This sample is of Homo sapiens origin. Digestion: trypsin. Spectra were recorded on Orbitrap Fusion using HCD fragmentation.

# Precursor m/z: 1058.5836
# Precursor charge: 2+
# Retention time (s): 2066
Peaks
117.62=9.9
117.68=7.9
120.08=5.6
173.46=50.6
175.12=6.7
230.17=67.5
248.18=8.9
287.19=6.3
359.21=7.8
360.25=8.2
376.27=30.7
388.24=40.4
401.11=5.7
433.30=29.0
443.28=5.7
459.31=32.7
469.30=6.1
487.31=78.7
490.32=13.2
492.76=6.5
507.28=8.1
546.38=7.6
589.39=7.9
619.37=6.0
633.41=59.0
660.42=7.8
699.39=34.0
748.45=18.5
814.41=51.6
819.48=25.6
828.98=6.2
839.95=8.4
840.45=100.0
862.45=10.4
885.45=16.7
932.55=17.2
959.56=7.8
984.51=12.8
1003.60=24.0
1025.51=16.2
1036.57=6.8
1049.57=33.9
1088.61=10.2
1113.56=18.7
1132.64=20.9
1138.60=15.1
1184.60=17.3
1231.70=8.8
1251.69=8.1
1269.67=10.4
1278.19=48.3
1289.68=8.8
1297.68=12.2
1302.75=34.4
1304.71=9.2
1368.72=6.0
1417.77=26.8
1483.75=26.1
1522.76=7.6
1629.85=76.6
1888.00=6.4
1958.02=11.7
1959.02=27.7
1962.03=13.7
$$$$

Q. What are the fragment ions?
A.
376.27 → y1 +K[TMT6plex]
433.30 → y2 +G
546.38 → y3 +L
633.41 → y4 +S
819.48 → y6 +AD
932.55 → y7 +L
1003.60 → y8 +A
1132.64 → y9 +E
1231.70 → y10 +V
1302.75 → y11 +A
1417.77 → y12 +D
1629.85 → y14 +PD
287.19 → b1 +[TMT6plex]-G
388.24 → b2 +T
487.31 → b3 +V
699.39 → b5 +PD
814.41 → b6 +D
885.45 → b7 +A
984.51 → b8 +V
1113.56 → b9 +E
1184.60 → b10 +A
1297.68 → b11 +L
1368.72 → b12 +A
1483.75 → b13 +D
469.30 → b3-H2O
360.25 → a2
459.31 → a3
1049.57 → p-H2O(2+)
230.17 → whole tag

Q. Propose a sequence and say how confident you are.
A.
1) [TMT6plex]-GTVPDDAVEALADSLGK[TMT6plex] [0.99]

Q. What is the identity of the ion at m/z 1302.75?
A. Identity of m/z 1302.75: y11 - the last 11 residues (AVEALADSLGK), charge 1+.

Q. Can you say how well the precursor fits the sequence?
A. The computed m/z is 1058.5805; the error is therefore +2.9 ppm.

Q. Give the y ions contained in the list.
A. y1, y2, y3, y4, y6, y7, y8, y9, y10, y11, y12 and y14.